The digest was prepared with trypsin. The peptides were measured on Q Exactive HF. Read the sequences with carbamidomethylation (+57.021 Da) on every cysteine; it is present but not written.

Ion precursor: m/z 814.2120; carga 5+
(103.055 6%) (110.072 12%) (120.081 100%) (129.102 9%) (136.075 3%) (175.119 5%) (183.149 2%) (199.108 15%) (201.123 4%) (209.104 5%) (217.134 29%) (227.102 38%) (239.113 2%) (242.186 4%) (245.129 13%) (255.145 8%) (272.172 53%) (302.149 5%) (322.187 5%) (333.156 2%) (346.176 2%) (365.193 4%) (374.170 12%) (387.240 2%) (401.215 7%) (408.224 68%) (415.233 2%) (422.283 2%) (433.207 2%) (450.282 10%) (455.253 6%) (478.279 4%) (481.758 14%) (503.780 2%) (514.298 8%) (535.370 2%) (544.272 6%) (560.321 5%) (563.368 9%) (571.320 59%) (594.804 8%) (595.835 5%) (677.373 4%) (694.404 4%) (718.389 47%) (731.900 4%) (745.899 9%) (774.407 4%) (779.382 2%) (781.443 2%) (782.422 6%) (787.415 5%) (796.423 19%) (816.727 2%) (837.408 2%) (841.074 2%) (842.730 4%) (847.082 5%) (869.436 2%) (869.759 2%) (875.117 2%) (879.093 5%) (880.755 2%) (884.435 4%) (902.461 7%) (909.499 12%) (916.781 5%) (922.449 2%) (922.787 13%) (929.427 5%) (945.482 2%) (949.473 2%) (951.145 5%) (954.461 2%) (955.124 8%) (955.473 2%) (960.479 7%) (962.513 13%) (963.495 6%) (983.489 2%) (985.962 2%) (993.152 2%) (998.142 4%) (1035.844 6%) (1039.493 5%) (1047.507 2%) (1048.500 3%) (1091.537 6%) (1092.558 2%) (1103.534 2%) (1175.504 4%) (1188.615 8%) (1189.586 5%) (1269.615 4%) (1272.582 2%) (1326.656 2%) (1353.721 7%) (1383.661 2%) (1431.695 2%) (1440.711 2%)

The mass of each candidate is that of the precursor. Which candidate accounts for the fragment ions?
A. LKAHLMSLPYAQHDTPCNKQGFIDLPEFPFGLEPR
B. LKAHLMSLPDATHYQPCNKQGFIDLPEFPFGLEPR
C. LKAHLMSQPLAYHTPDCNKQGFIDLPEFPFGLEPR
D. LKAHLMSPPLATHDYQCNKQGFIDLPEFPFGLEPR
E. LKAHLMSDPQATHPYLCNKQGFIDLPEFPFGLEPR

The answer is C, LKAHLMSQPLAYHTPDCNKQGFIDLPEFPFGLEPR. Matched b and y ions: 29 for A, 27 for B, 36 for C, 26 for D and 26 for E.

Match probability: 0.99
Peak assignments: immonium H = 110.072, immonium F = 120.081, immonium Y = 136.075, y1 = 175.119, int TP = 199.108, int AH = 209.104, b4-NH3^2+ = 217.134, int PE = 227.102, int HT = 239.113, b2 = 242.186, int LM = 245.129, y2-NH3 = 255.145, y2 = 272.172, int PFG = 302.149, int AHL = 322.187, int QGF = 333.156, int PEF = 374.170, y3 = 401.215, y7^2+ = 408.224, int PFGL = 415.233, int GFID = 433.207, b4 = 450.282, b8^2+ = 455.253, y8^2+ = 481.758, b9^2+ = 503.780, y4 = 514.298, a5 = 535.370, b10^2+ = 560.321, b5 = 563.368, y5 = 571.320, y10^2+ = 594.804, b11^2+ = 595.835, b12^2+ = 677.373, b6 = 694.404, y6 = 718.389, b13^2+ = 745.899, b7 = 781.443, b14-H2O^2+ = 787.415, b14^2+ = 796.423, b23^3+ = 884.435, b16^2+ = 902.461, b8 = 909.499, b24^3+ = 922.787, y8-NH3 = 945.482, b25^3+ = 960.479, y8 = 962.513, y25^3+ = 983.489, b27^3+ = 1035.844, b18^2+ = 1039.493, y9 = 1091.537, b19^2+ = 1103.534, y10 = 1188.615, b22^2+ = 1269.615, b12 = 1353.721, b24^2+ = 1383.661, b25-NH3^2+ = 1431.695